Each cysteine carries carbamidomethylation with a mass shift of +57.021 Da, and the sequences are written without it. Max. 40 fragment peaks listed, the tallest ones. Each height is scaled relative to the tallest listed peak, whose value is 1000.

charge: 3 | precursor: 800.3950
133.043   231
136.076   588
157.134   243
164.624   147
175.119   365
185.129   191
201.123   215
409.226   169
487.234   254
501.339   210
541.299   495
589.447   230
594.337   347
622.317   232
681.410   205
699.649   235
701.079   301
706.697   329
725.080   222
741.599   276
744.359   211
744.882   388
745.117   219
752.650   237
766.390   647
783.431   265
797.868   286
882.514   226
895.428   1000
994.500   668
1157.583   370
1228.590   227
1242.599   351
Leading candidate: ALQGEKGVVECAYVEGDGKYAR - confident
Chemical formula: C103H163N29O35S
Calculated monoisotopic mass: 2398.1587 Da
Precursor error: +1.9 ppm
Share of listed intensity explained: 54%
Cleavages seen: 11 of 21
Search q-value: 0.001
Annotation:
- y8, 895.428
- y9, 994.500
- y7, 766.390
- imm(Y), 136.076
- y1, 175.119
- b12, 1242.599
- y5, 594.337
- b8, 783.431
- a2, 157.134
- imm(C(cam)), 133.043
- y11, 1228.590
- b9, 882.514
- b14-17^2, 744.359
- b2, 185.129
- y3, 409.226

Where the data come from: Cleavage enzyme: trypsin. Instrument and fragmentation method: LTQ Orbitrap Elite, HCD.